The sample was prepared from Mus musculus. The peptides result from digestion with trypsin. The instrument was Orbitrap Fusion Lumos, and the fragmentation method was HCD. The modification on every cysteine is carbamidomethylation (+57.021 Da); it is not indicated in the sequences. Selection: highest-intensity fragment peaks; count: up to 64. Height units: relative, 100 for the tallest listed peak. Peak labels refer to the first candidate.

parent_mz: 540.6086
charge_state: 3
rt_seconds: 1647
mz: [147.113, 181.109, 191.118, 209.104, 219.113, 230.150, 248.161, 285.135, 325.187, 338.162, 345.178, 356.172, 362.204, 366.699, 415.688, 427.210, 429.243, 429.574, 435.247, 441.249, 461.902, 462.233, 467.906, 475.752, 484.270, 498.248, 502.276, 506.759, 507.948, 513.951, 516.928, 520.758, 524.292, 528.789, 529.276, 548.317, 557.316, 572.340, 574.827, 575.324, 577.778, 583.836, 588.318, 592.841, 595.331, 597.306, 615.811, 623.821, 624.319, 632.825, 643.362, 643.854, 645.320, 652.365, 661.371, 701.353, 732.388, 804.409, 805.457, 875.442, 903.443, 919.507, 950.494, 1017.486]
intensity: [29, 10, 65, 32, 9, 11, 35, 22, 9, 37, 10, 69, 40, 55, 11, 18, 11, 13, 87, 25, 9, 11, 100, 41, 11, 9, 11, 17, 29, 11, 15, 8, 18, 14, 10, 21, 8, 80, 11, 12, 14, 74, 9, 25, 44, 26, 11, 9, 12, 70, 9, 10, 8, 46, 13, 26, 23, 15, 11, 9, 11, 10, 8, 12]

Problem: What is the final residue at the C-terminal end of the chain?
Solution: K (lysine).

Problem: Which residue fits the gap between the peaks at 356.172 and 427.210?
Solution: They sit 71.038 apart, and that matches alanine (A) (residue mass 71.037).

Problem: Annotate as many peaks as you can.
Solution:
y1+ 147.113
y2+ 248.161
y3+ 362.204
y5+ 572.340
y10++ 597.306
y11++ 632.825
y12++ 701.353
y12+++ 467.906
y13+++ 516.928
b2+ 219.113
b3+ 356.172
b4+ 427.210
b5+ 498.248
y2-H2O+ 230.150
y3-NH3+ 345.178
y10-H3PO4++ 548.317
y11-H3PO4++ 583.836
y11-H2O++ 623.821
y12-H3PO4++ 652.365
b3-H2O+ 338.162
b9-H3PO4+ 950.494
b9-H3PO4++ 475.752
a2+ 191.118
prec-H3PO4+++ 507.948
int HA-CO 181.109
int HA 209.104
int FH 285.135
int PIN 325.187
y11-H2O++ isotope 624.319

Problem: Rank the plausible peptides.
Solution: AFHAALRNS(+79.97)PINTK
P(correct): 99%